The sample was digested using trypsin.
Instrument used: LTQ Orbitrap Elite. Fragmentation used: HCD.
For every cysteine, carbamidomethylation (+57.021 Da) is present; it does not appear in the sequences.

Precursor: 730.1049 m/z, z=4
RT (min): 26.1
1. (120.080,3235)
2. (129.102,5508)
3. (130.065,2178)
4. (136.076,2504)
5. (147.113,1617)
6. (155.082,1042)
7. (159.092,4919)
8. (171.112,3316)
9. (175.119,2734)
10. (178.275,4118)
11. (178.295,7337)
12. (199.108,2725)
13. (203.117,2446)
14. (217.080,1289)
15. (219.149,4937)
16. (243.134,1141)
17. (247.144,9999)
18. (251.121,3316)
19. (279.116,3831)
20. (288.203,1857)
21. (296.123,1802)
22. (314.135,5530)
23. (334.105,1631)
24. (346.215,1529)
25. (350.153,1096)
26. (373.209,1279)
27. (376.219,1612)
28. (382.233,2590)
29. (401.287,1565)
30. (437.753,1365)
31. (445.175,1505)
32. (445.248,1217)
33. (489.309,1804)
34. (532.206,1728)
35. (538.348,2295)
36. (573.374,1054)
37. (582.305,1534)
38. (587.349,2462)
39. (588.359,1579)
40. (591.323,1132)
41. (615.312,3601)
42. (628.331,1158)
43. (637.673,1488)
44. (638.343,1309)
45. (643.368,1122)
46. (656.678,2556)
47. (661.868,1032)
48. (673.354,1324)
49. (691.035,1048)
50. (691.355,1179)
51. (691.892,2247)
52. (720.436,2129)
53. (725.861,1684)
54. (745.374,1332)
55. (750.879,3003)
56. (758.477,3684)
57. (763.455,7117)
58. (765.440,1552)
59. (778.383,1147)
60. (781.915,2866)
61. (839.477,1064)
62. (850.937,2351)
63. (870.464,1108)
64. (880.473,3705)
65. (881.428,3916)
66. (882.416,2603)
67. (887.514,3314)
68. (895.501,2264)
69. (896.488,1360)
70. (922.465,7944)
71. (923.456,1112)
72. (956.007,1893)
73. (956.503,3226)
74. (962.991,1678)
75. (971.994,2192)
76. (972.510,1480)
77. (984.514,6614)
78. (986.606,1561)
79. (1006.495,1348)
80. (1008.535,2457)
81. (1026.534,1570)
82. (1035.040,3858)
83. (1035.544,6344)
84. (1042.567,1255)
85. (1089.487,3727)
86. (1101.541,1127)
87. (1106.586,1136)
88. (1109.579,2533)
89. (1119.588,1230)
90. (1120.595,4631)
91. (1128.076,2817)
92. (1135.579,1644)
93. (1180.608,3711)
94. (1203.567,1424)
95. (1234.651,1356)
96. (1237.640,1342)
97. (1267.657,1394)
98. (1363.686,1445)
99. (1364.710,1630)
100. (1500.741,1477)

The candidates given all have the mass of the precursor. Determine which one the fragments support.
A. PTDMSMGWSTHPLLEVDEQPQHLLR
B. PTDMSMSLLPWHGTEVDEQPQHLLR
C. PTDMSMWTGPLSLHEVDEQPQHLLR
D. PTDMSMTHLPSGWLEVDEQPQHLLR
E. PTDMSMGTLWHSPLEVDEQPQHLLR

The answer is C.

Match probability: 99%
Annotated peaks: 175.12 [y1]; 288.20 [y2]; 401.29 [y3]; 538.35 [y4]; 763.46 [y6]; 382.23 [y6^2+]; 1135.58 [y9]; 1234.65 [y10]; 1363.69 [y11]; 1500.74 [y12]; 750.88 [y12^2+]; 850.94 [y14^2+]; 956.01 [y16^2+]; 637.67 [y16^3+]; 984.51 [y17^2+]; 656.68 [y17^3+]; 1035.04 [y18^2+]; 1128.08 [y19^2+]; 199.11 [b2]; 314.14 [b3]; 445.18 [b4]; 532.21 [b5]; 437.75 [y7-17^2+]; 673.35 [y11-18^2+]; 1026.53 [y18-17^2+]; 296.12 [b3-18]; 171.11 [a2]; 334.11 [DMS internal]; 159.09 [imm W]; 956.50 [y16^2+ isotope]; 1035.54 [y18^2+ isotope]
Further peaks fit a co-eluting peptide: KLGGTIDDCELVEGLVLTQK, 3+, precursor 730.06. Ions: 147.11 [y1]; 376.22 [y3]; 758.48 [y7]; 887.51 [y8]; 1089.49 [b10]